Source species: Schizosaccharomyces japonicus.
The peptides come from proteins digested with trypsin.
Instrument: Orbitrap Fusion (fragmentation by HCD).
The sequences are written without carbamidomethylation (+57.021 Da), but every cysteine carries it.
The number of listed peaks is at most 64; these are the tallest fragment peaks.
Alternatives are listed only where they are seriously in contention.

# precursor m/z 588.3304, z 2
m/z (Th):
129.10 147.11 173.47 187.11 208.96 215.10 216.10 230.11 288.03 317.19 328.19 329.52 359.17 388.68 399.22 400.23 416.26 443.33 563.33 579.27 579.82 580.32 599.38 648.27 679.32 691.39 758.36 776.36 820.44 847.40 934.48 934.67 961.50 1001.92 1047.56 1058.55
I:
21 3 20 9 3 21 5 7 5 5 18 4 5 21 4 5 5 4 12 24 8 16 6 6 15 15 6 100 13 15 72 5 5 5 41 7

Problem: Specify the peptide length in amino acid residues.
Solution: Residue count: 10.

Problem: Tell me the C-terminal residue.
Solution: It is arginine (R).

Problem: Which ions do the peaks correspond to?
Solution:
m/z 317.19: y(3)
m/z 416.26: y(4)
m/z 563.33: y(5)
m/z 579.82: parent-NH3++
m/z 691.39: y(6)
m/z 820.44: y(7)
m/z 934.48: y(8)
m/z 1047.56: y(9)

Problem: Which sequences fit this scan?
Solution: KLNEQFVAAR (near certain, 99%)

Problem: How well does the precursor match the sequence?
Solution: The error is +0.3 ppm relative to the theoretical m/z of 588.3302.